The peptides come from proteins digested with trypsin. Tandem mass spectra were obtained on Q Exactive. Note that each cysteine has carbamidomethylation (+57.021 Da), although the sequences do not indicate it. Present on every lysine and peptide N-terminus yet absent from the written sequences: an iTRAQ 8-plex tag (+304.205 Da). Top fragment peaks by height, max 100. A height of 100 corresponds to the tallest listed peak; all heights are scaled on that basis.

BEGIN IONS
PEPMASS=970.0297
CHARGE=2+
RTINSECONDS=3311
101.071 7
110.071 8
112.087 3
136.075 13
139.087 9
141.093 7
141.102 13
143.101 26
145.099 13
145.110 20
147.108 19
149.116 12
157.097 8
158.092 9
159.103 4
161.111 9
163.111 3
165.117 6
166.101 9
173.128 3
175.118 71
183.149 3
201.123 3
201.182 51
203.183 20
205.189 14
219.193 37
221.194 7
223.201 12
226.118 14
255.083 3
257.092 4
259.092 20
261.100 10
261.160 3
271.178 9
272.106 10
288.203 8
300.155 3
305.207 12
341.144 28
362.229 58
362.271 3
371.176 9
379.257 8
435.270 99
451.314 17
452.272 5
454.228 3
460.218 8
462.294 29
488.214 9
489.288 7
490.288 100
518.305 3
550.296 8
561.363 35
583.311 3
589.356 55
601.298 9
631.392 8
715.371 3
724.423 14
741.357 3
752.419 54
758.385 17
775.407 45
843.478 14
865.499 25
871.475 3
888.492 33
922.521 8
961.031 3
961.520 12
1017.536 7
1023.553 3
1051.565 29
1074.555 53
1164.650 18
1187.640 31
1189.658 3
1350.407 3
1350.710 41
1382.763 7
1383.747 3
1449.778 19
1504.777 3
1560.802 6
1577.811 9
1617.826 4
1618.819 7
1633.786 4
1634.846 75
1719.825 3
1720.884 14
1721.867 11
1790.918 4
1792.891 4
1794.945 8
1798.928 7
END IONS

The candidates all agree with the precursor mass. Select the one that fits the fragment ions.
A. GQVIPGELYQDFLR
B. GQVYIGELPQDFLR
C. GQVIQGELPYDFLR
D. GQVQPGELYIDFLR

Answer: B (GQVYIGELPQDFLR). Totals of matched b and y ions: 11 for A, 21 for B, 11 for C and 11 for D.

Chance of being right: 99%
Ion assignments:
- 101.071: immonium Q
- 112.087: immonium R-NH3
- 136.075: immonium Y
- 158.092: y1-NH3
- 175.118: y1
- 226.118: internal PQ
- 261.160: internal FL
- 271.178: y2-NH3
- 288.203: y2
- 300.155: internal IGE
- 341.144: internal PQD
- 362.229: b1
- 435.270: y3
- 454.228: internal LPQD
- 462.294: a2
- 488.214: internal PQDF
- 490.288: b2
- 550.296: y4
- 561.363: a3
- 589.356: b3
- 601.298: internal PQDFL
- 724.423: a4
- 752.419: b4
- 758.385: y6-NH3
- 775.407: y6
- 865.499: b5
- 871.475: y7-NH3
- 888.492: y7
- 922.521: b6
- 961.031: precursor-H2O(2+)
- 961.520: precursor-NH3(2+)
- 1017.536: y8
- 1051.565: b7
- 1074.555: y9
- 1164.650: b8
- 1187.640: y10
- 1350.710: y11
- 1449.778: y12
- 1504.777: b11
- 1560.802: y13-NH3
- 1577.811: y13
- 1634.846: b12-NH3